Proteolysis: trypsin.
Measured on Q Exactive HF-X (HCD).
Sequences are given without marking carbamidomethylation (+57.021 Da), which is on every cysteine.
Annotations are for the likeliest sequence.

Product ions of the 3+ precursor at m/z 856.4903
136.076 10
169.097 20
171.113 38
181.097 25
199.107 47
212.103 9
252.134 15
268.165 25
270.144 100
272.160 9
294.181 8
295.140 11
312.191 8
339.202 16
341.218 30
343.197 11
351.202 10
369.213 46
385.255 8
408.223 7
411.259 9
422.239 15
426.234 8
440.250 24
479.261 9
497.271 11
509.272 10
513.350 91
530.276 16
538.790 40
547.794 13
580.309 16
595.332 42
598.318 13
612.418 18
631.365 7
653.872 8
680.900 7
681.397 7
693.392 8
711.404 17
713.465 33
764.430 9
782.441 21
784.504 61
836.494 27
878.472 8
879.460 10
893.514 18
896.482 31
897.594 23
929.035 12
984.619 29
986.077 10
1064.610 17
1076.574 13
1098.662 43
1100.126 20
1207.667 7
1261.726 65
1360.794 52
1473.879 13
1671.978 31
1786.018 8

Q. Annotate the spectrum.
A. 513.35 -> y4+ | 612.42 -> y5+ | 713.47 -> y6+ | 784.50 -> y7+ | 897.59 -> y8+ | 984.62 -> y9+ | 1098.66 -> y10+ | 1261.73 -> y11+ | 631.37 -> y11++ | 1360.79 -> y12+ | 680.90 -> y12++ | 1473.88 -> y13+ | 1671.98 -> y15+ | 836.49 -> y15++ | 1786.02 -> y16+ | 893.51 -> y16++ | 929.04 -> y17++ | 1064.61 -> y20++ | 1100.13 -> y21++ | 199.11 -> b2+ | 270.14 -> b3+ | 369.21 -> b4+ | 440.25 -> b5+ | 598.32 -> b7+ | 711.40 -> b8+ | 782.44 -> b9+ | 896.48 -> b10+ | 1207.67 -> b13+ | 181.10 -> b2-H2O+ | 252.13 -> b3-H2O+ | 351.20 -> b4-H2O+ | 422.24 -> b5-H2O+ | 509.27 -> b6-H2O+ | 580.31 -> b7-H2O+ | 693.39 -> b8-H2O+ | 764.43 -> b9-H2O+ | 878.47 -> b10-H2O+ | 879.46 -> b10-NH3+ | 1076.57 -> b12-H2O+ | 171.11 -> a2+ | 341.22 -> a4+ | 169.10 -> internal PA | 212.10 -> internal NP | 268.17 -> internal PAV | 272.16 -> internal SAL | 294.18 -> internal PTI-H2O | 312.19 -> internal PTI | 339.20 -> internal PAVA | 343.20 -> internal ASAL | 411.26 -> internal PTIV | 426.23 -> internal NPTI | 497.27 -> internal PAVASA | 136.08 -> imm Y | 681.40 -> y12++ 13C

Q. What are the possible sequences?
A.
  TPAVASALANPTIVYNSIATVPLRK, 0.95

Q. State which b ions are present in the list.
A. b2, b3, b4, b5, b7, b8, b9, b10 and b13.

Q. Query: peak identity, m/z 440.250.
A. m/z 440.250 is identified as b5+, representing the first 5 residues (TPAVA), charge 1+.

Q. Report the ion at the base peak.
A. Assignment for m/z 270.144: b3+, i.e. the first 3 residues (TPA), charge 1+.